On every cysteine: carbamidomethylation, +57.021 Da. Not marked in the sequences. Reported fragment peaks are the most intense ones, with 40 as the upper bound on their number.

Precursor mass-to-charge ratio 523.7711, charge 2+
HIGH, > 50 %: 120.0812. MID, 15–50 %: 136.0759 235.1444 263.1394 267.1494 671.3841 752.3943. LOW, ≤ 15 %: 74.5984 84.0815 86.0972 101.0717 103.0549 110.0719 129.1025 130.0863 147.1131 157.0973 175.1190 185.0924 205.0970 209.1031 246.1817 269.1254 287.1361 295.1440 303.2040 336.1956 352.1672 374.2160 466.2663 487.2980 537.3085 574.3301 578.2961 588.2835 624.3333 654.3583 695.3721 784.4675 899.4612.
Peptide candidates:
  FFGASAYGVK 99%
Calculated mass: 1045.5233 Da
Precursor error: +4.2 ppm
Order not fixed by the main ion series: none
Peak annotations: 84.0815 -> imm. K-NH3; 120.0812 -> imm. F; 129.1025 -> y1-H2O; 130.0863 -> y1-NH3; 136.0759 -> imm. Y; 147.1131 -> y1; 157.0973 -> internal GV; 205.0970 -> internal FG; 246.1817 -> y2; 267.1494 -> a2; 287.1361 -> internal GASA; 295.1440 -> b2; 303.2040 -> y3; 352.1672 -> b3; 466.2663 -> y4; 537.3085 -> y5; 624.3333 -> y6; 695.3721 -> y7; 752.3943 -> y8; 899.4612 -> y9
Looks chimeric with: VYLPSIAQR/2 at m/z 523.80, with 175.1190 -> y1; 263.1394 -> b2; 374.2160 -> y3; 487.2980 -> y4; 574.3301 -> y5; 671.3841 -> y6; 784.4675 -> y7

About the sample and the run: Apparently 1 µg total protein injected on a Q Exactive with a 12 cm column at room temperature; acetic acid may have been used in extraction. The peptides come from proteins digested with trypsin. The fragments were produced by HCD.